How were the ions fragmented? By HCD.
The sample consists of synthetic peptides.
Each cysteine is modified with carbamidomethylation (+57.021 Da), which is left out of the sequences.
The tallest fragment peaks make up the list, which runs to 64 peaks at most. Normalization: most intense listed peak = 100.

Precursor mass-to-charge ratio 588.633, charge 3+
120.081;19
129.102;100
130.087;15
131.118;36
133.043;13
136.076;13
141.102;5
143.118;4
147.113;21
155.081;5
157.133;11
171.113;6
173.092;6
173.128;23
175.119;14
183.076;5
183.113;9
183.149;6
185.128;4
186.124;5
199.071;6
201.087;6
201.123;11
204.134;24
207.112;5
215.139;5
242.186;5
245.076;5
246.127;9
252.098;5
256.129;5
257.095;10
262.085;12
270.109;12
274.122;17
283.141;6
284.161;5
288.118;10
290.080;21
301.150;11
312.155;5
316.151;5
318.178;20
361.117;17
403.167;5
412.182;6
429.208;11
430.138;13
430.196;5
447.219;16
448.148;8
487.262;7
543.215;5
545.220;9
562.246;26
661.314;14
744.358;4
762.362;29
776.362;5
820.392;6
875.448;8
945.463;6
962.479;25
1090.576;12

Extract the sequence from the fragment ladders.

From precursor m/z 588.633 and charge 3+, the neutral mass comes to 1762.877 Da.

With water plus a proton (19.018) as the starting point, the y ladder from the C-terminus reads:
y1 147.113: +128.095 = K
y2 204.134: +57.021 = G
y3 318.178: +114.044 = N
y4 447.219: +129.041 = E
y5 562.246: +115.027 = D
y6 661.314: +99.068 = V
y7 762.362: +101.048 = T
y8 875.448: +113.086 = L/I
y9 962.479: +87.031 = S
y10 1090.576: +128.097 = K
Final y -> MH+: 673.31 = an unread stretch

b series, N-terminal residue first, counted from a proton (1.007):
b2 274.122: +273.115 = a gap that may be C(+57.02) + L/I, or S + W (this step gives no order)
b3 403.167: +129.045 = E

Given the precursor mass, the b ion at 403.167 and the y ion at 1090.576 break bonds that are 271.15 apart: an unread stretch

That gives [gap 273.115]E[gap 271.15]KSLTVDENGK; these steps do not settle the rest. Mass does not tell L from I, so L stands for either.

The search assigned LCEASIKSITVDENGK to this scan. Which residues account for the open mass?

273.115: LC[+57.0215], 273.115 by calculation
271.15: ASI, 271.153 by calculation
Total: 1762.877 Da calculated, 1762.877 Da from the precursor.

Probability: 99%
Labelled peaks: 129.102 y1-H2O+ | 130.087 y1-NH3+ | 133.043 imm C(cam) | 147.113 y1+ | 186.124 y2-H2O+ | 204.134 y2+ | 246.127 a2+ | 270.109 internal-EAS-H2O | 274.122 b2+ | 288.118 internal-EAS | 301.150 y3-NH3+ | 316.151 internal-TVD | 318.178 y3+ | 361.117 internal-CEA | 403.167 b3+ | 429.208 y4-H2O+ | 430.196 y4-NH3+ | 447.219 y4+ | 448.148 internal-CEAS | 545.220 y5-NH3+ | 562.246 y5+ | 661.314 y6+ | 744.358 y7-H2O+ | 762.362 y7+ | 875.448 y8+ | 945.463 y9-NH3+ | 962.479 y9+ | 1090.576 y10+